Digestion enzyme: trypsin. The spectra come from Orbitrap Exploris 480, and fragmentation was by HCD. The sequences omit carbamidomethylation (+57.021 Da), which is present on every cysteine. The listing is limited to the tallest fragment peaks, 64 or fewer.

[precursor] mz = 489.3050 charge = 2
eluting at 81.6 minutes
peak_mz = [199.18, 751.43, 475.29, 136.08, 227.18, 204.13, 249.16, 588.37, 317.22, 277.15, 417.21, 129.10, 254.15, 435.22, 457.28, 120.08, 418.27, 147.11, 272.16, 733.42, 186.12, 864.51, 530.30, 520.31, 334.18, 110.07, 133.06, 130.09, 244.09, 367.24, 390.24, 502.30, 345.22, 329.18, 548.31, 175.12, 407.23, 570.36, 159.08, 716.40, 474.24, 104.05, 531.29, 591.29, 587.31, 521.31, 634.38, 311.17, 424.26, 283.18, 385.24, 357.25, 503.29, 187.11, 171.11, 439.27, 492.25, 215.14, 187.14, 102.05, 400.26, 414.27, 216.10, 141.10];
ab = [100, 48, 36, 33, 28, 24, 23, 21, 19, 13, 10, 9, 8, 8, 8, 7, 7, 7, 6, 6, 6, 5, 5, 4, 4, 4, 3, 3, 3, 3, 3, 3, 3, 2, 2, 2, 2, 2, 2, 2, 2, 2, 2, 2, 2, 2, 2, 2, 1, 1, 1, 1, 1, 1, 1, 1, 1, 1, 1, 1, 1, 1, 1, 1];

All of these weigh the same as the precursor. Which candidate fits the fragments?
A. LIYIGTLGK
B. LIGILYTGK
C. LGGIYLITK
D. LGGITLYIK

Choice A (LIYIGTLGK). Tally of matched b and y ions: 10 for A, 5 for B, 3 for C and 3 for D.

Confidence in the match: 99%
Peak assignments:
y1-H2O	129.10
y1-NH3	130.09
immonium Y	136.08
y1	147.11
int(GT)	159.08
int(IG)	171.11
y2-H2O	186.12
y2-NH3	187.11
int(TL-CO)	187.14
a2	199.18
y2	204.13
int(TL)	215.14
b2	227.18
int(IY-CO)	249.16
int(IGT-H2O)	254.15
int(IGT)	272.16
int(IY)	277.15
y3	317.22
int(GTLG)	329.18
int(YIG)	334.18
int(IGTL)	385.24
b3	390.24
y4-H2O	400.26
y4	418.27
int(YIGT)	435.22
y5-H2O	457.28
y5	475.29
y6-H2O	570.36
y6	588.37
y7-H2O	733.42
y7	751.43
y8	864.51